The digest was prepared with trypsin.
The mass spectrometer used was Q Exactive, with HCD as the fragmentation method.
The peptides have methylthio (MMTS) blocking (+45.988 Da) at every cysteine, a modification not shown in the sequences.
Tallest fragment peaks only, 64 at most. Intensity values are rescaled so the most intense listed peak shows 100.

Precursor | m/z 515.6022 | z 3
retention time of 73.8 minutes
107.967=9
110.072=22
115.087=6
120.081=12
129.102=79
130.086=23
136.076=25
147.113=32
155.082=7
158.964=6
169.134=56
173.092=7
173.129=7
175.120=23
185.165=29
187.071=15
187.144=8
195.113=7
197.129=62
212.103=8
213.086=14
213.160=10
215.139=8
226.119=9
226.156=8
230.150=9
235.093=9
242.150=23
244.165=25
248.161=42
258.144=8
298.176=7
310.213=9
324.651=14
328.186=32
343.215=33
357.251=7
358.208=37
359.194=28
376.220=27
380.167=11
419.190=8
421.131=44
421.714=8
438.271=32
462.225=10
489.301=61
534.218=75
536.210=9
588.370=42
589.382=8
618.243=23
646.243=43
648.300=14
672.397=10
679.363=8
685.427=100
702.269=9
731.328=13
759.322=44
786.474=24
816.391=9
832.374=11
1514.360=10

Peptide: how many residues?
It has 13 residues.

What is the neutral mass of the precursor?
That works out to 1543.785 Da: (m/z − 1.00728) × 3.

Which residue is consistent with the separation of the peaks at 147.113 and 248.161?
That is a gap of 101.048, so it matches threonine (T) (residue mass 101.048).

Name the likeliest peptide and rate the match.
* ICRDPQTPVLQTK	confident, 99%

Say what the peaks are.
y1-H2O = 129.10, y1-NH3 = 130.09, y1 = 147.11, internal-PV-CO = 169.13, internal-VL-CO = 185.17, internal-PV = 197.13, internal-DP = 213.09, internal-VL = 213.16, internal-PQ = 226.12, y2-H2O = 230.15, a2 = 235.09, internal-LQ = 242.15, y2 = 248.16, internal-TPV = 298.18, internal-PVL = 310.21, y6^2 = 343.22, y3-H2O = 358.21, y3-NH3 = 359.19, y3 = 376.22, b6^2 = 380.17, b3 = 419.19, internal-CRD = 421.13, internal-PVLQ = 438.27, y4 = 489.30, b4 = 534.22, y5 = 588.37, y6 = 685.43, a6 = 731.33, b6 = 759.32, y7 = 786.47